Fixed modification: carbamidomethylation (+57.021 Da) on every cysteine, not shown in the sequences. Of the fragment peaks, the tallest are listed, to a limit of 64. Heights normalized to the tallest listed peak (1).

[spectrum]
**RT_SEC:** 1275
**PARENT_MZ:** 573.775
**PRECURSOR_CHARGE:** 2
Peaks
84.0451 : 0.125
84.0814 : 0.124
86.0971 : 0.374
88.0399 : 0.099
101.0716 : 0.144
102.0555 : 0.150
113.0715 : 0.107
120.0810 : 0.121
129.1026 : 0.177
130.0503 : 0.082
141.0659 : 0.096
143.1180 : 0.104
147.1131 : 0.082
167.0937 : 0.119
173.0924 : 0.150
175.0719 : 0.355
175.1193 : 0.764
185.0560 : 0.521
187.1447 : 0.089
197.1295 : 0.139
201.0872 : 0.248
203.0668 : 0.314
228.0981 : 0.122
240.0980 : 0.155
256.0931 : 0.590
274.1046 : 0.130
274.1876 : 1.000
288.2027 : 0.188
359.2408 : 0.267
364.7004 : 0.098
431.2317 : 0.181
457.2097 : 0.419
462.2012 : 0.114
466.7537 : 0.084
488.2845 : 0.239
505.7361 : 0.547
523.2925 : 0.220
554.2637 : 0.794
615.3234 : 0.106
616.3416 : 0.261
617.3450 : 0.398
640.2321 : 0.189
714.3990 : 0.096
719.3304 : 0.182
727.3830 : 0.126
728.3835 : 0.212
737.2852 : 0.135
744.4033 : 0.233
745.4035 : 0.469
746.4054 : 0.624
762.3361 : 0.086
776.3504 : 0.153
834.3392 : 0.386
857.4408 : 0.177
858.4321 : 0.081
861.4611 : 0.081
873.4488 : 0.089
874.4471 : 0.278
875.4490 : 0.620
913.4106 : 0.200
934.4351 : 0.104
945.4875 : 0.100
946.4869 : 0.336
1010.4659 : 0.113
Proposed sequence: DSAEQQEAIR
Assignment confidence: confident, 99%
Formula: C45H75N15O20
Bond coverage: 8 of 9
Measured neutral mass: 1145.535 Da
Residues whose order the peaks leave open: D1-S2
Explained peaks: 84.0451 (imm(E-H2O)), 86.0971 (imm(L/I)), 88.0399 (a1), 101.0716 (imm(Q)), 102.0555 (imm(E)), 175.0719 (a2), 175.1193 (y1), 185.0560 (b2-H2O), 203.0668 (b2), 256.0931 (b3-H2O), 274.1046 (b3), 288.2027 (y2), 359.2408 (y3), 488.2845 (y4), 616.3416 (y5), 727.3830 (y6-NH3), 744.4033 (y6), 873.4488 (y7)

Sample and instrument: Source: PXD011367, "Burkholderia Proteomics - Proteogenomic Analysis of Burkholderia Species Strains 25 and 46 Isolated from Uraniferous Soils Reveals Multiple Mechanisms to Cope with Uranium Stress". Source species: Burkholderia sp. H5.7(2011). Experimental condition: strain: SRS-46; genome: SAMN08567954; material: cells; treatment: untreated (no uranium); dose: 0 µM uranium; time: 1 day; medium: 4 M medium with 0.04% yeast extract. Proteins were proteolysed with trypsin. Tandem mass spectra were obtained on Q Exactive.